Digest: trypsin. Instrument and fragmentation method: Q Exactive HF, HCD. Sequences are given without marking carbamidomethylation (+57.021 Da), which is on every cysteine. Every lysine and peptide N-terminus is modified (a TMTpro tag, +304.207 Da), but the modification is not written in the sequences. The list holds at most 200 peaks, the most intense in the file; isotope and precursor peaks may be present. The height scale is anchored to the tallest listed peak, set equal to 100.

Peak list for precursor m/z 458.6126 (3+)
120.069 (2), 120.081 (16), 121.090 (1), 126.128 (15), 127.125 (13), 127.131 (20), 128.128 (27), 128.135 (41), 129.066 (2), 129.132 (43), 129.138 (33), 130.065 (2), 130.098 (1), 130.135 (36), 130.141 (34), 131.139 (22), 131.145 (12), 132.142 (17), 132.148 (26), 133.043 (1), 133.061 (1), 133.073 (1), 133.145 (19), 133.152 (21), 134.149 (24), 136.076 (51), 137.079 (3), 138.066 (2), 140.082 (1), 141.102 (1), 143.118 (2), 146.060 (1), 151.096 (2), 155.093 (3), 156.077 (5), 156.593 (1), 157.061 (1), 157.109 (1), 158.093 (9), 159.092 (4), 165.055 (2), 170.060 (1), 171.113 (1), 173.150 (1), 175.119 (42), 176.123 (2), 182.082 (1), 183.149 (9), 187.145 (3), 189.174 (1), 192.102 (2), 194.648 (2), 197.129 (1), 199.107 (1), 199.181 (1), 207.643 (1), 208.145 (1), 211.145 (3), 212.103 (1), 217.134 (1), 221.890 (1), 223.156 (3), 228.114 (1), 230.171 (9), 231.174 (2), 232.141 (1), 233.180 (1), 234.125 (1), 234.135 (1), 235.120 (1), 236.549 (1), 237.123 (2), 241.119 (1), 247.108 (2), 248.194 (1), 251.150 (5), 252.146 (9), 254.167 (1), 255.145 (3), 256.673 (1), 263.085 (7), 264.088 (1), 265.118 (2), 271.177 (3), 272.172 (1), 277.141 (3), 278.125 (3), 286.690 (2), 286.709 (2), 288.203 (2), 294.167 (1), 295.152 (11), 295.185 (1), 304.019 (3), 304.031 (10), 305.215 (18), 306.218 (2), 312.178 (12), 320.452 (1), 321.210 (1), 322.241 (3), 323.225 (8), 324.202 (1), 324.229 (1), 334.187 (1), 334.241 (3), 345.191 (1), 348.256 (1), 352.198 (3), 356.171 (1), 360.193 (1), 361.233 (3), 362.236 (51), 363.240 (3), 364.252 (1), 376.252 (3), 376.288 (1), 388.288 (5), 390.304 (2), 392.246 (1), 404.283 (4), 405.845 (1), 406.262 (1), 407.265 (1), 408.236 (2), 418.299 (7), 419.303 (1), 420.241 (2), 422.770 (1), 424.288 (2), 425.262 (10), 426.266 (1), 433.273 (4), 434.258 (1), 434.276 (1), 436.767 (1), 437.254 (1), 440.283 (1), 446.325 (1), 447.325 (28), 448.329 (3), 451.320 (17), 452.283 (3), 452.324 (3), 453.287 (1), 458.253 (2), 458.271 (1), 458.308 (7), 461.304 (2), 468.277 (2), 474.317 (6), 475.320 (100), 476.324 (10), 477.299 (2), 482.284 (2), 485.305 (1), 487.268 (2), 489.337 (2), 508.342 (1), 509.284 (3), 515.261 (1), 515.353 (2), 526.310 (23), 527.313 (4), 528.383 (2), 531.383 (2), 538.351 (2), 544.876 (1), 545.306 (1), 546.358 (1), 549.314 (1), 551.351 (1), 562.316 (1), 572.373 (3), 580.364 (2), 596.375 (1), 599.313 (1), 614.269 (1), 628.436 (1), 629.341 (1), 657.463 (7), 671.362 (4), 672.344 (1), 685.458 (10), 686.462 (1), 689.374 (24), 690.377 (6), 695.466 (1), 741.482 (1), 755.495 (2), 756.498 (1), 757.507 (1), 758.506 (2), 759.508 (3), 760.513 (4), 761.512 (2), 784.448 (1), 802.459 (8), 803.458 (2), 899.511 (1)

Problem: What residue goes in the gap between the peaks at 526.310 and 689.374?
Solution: Difference 163.064, in line with tyrosine (Y) (residue mass 163.063).

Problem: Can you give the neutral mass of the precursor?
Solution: Using (m/z − 1.00728) × 3, the mass is 1372.816 Da.

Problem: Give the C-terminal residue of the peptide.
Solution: R (arginine).

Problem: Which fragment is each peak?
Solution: 175.119 y1 +R, 312.178 y2 +H, 156.593 y2^2+, 425.262 y3 +L, 526.310 y4 +T, 689.374 y5 +Y, 345.191 y5^2+, 802.459 y6 +L, 899.511 y7 +P, 362.236 b1 +G, 475.320 b2 +L, 572.373 b3 +P, 685.458 b4 +L, 157.109 y1-H2O, 158.093 y1-NH3, 294.167 y2-H2O, 295.152 y2-NH3, 408.236 y3-NH3, 509.284 y4-NH3, 255.145 y4-NH3^2+, 671.362 y5-H2O, 672.344 y5-NH3, 784.448 y6-H2O, 334.241 a1, 447.325 a2, 657.463 a4, 183.149 int LP-CO, 211.145 int LP, 223.156 int LH-CO, 237.123 int YT-CO, 247.108 int YT-H2O, 251.150 int LH, 265.118 int YT, 324.229 int LPL, 334.187 int TLH-H2O, 352.198 int TLH, 515.261 int YTLH, 136.076 immonium Y, 305.215 tag ion, 126.128 reporter ion, 127.125 reporter ion, 127.131 reporter ion, 128.128 reporter ion, 128.135 reporter ion, 129.132 reporter ion, 129.138 reporter ion, 130.135 reporter ion, 130.141 reporter ion, 131.139 reporter ion, 131.145 reporter ion, 132.142 reporter ion, 132.148 reporter ion, 133.145 reporter ion, 133.152 reporter ion, 134.149 reporter ion, 137.079 immonium Y 13C, 176.123 y1 13C, 306.218 tag ion 13C, 363.240 b1 13C, 426.266 y3 13C, 448.329 a2 13C, 476.324 b2 13C, 527.313 y4 13C, 686.462 b4 13C, 690.377 y5 13C, 803.458 y6 13C

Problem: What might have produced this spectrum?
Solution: GLPLYTLHR
Confidence: confident